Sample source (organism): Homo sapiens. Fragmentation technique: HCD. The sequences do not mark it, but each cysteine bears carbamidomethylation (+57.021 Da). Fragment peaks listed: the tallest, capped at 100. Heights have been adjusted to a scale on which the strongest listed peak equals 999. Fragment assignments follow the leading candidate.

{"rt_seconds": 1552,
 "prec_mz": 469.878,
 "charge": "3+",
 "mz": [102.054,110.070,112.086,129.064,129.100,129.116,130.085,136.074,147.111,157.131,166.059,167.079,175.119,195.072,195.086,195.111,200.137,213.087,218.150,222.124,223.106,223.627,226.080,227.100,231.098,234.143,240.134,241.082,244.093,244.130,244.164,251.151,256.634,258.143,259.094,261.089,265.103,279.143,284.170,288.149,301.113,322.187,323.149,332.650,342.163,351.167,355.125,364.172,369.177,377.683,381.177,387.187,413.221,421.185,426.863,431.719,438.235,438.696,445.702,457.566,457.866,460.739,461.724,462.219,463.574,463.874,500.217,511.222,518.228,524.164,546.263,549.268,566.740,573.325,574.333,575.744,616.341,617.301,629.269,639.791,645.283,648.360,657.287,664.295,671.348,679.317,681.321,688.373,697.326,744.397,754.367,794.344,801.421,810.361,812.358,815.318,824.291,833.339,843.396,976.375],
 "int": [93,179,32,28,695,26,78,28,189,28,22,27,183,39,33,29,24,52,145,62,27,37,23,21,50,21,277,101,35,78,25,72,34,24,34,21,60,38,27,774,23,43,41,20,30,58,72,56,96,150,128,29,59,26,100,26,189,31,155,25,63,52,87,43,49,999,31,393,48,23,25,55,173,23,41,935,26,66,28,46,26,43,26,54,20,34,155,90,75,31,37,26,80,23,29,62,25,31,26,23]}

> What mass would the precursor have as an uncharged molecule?
It comes to 1406.612 Da, via (m/z − 1.00728) × 3.

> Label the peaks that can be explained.
175.12 is y1+; 223.63 is y3++; 288.15 is y4++; 381.18 is y6++; 445.70 is y7++; 511.22 is y8++; 575.74 is y9++; 639.79 is y10++; 426.86 is y10+++; 258.14 is b2+; 387.19 is b3+; 518.23 is b4+; 833.34 is b7+; 279.14 is y4-H2O++; 566.74 is y9-H2O++; 240.13 is b2-H2O+; 369.18 is b3-H2O+; 500.22 is b4-H2O+; 815.32 is b7-H2O+; 102.05 is a1+; 463.87 is prec-H2O+++; 261.09 is internal EM; 112.09 is imm(R-NH3)

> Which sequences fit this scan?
{"EKEMEADERDR": "99%"}